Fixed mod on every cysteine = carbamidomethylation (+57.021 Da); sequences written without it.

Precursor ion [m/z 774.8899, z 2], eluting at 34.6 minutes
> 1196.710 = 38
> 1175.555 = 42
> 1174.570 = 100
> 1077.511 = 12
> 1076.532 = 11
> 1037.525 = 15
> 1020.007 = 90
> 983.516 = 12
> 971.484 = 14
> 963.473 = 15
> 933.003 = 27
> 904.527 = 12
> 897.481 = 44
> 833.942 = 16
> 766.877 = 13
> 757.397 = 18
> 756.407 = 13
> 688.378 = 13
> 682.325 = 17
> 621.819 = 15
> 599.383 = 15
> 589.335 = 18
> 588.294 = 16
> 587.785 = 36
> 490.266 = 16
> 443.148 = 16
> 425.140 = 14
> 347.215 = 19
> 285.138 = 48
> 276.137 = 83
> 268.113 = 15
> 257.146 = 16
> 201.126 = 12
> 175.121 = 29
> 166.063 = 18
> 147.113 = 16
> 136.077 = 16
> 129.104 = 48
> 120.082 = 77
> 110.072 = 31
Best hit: AGFVPNDMQVGQTGK
How sure: 99%
Formula: C66H105N19O22S; Calculated monoisotopic mass: 1547.7402 Da; Precursor error: +16.1 ppm; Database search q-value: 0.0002; Protein match: Electron transfer flavoprotein subunit alpha, mitochondrial (ETFA, P13804); Position in protein: 254-268
Explained peaks: 120.082 imm F; 129.104 y1-H2O+; 147.113 y1+; 276.137 b3+; 490.266 y5+; 587.785 y11++; 589.335 y6+; 963.473 y9+; 1077.511 y10+; 1174.570 y11+

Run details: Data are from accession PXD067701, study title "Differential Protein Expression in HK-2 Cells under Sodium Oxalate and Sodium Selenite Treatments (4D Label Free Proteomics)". Sample species: Homo sapiens. The sample: strain: HK-2; material: cells; treatment: sodium oxalate. Digestion protease: trypsin. MS/MS on Q Exactive, fragmentation by HCD.